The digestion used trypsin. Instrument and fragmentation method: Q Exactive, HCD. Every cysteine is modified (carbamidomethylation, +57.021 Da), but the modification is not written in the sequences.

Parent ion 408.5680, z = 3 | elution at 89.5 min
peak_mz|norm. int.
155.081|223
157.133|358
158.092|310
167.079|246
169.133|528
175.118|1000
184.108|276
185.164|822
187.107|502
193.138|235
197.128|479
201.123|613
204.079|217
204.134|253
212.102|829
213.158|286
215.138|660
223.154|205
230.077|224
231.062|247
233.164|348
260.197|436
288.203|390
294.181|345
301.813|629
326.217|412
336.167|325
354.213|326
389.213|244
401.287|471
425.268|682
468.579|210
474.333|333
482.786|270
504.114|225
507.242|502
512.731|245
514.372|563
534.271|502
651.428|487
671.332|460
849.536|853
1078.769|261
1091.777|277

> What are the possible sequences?
YPNPTHLIIR (0.99)

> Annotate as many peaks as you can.
158.092 y1-NH3 | 175.118 y1 | 288.203 y2 | 326.217 y5++ | 336.167 internal-PTH | 354.213 y9+++ | 401.287 y3 | 425.268 y7++ | 514.372 y4 | 651.428 y5 | 849.536 y7